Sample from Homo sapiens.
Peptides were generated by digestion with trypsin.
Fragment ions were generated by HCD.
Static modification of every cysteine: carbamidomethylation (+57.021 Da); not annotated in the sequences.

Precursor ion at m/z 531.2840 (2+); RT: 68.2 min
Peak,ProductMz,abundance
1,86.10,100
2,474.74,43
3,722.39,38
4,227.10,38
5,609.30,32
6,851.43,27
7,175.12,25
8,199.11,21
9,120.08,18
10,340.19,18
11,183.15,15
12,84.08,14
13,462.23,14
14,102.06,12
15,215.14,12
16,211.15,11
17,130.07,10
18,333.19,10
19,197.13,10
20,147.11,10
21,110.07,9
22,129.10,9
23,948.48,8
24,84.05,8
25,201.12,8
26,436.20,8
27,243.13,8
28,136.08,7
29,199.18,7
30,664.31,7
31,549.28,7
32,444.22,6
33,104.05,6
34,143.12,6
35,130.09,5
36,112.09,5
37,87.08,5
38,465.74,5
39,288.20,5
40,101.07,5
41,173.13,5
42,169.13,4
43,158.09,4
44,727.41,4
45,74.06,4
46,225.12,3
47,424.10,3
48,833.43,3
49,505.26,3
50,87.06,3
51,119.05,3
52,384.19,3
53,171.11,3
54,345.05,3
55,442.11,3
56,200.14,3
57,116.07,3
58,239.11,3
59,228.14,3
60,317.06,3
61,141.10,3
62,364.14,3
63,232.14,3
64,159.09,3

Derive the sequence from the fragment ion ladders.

A precursor at m/z 531.2840 with charge 2+ means a neutral mass of 1060.553 Da.

y series, C-terminal end first, starting from the mass of water plus a proton (19.018):
y1 175.12: +156.10 = R
y2 232.14: +57.02 = G
y3 333.19: +101.05 = T
y4 462.23: +129.04 = E
y5 609.30: +147.07 = F
y6 722.39: +113.09 = L/I
y7 851.43: +129.04 = E
y8 948.48: +97.05 = P
Last y ion to whole peptide (MH+): 113.08 = L/I

b series (read from the N-terminus; start 1.007, a proton):
b2 211.15: +210.14 = a mass that would fit L/I + P
b3 340.19: +129.04 = E

So the match is LPELFETGR, and its mass works out to 1060.555 Da. The mass differences alone cannot distinguish L from I.

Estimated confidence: 99%
Fragment assignments: imm L/I = 86.10; y_8++ = 474.74; y_6 = 722.39; internal PE = 227.10; y_5 = 609.30; y_7 = 851.43; y_1 = 175.12; internal PE-CO = 199.11; imm F = 120.08; b_3 = 340.19; a_2 = 183.15; y_4 = 462.23; imm E = 102.06; internal EL-CO = 215.14; b_2 = 211.15; y_3 = 333.19; y_8 = 948.48; imm E-H2O = 84.05; internal EL = 243.13; y_4-H2O = 444.22; imm R-NH3 = 112.09; y_8-H2O++ = 465.74; y_1-NH3 = 158.09; imm T = 74.06; internal EL-H2O = 225.12; y_2 = 232.14